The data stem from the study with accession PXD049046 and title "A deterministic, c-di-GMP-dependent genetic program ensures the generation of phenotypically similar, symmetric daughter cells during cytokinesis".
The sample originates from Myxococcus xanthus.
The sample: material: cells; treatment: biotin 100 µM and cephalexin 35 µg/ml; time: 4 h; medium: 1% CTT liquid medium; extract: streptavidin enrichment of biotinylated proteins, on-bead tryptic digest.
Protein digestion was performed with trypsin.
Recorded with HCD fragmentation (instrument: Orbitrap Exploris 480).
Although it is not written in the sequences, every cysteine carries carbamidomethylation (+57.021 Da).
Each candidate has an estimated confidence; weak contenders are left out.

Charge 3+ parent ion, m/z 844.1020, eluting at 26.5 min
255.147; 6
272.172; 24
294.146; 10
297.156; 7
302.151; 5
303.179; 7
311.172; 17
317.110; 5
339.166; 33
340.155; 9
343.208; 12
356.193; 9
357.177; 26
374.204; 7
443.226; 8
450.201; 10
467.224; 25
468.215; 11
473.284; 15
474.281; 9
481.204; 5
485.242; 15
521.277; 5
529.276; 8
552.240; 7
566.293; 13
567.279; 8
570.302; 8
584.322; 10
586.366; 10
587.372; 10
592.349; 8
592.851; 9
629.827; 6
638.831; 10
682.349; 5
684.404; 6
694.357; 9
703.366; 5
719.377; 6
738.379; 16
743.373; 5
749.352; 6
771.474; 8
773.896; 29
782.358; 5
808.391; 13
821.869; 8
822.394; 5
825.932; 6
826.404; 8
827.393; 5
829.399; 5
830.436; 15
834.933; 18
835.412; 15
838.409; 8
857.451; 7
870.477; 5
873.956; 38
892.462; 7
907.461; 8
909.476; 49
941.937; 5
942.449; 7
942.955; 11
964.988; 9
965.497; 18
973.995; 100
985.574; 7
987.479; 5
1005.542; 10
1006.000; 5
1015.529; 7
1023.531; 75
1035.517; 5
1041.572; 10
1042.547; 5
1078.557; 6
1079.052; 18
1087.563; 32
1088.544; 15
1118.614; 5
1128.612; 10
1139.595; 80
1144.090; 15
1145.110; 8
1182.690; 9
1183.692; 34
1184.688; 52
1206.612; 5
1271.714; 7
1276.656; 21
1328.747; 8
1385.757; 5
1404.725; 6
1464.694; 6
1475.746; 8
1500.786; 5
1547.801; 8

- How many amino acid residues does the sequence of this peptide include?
  Residues: 24.

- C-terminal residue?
  Arginine, written R.

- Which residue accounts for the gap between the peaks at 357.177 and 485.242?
  They sit 128.065 apart, and that matches glutamine (Q) (residue mass 128.059).

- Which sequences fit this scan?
  ENLQVEASLAAQHPGQSWGAAIPR
Estimated confidence: very high

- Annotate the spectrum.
  255.147 = y2-NH3, 272.172 = y2, 339.166 = b3-H2O, 340.155 = b3-NH3, 356.193 = int(NLQ), 357.177 = b3, 467.224 = b4-H2O, 468.215 = b4-NH3, 485.242 = b4, 566.293 = b5-H2O, 567.279 = b5-NH3, 570.302 = y11++, 629.827 = y12-H2O++, 638.831 = y12++, 738.379 = y14++, 773.896 = y15++, 830.436 = y16++, 873.956 = y17++, 909.476 = y18++, 964.988 = y19-H2O++, 965.497 = y19-H2O++ isotope, 973.995 = y19++, 1023.531 = y20++, 1042.547 = y10, 1078.557 = y21-H2O++, 1079.052 = y21-NH3++, 1087.563 = y21++, 1139.595 = y11, 1144.090 = y22++, 1276.656 = y12, 1404.725 = y13, 1475.746 = y14
Probably co-isolated: VSDGGSPTDVAIIGLAGR (2+), giving 303.179 = y3, 473.284 = y5, 586.366 = y6, 1182.690 = y12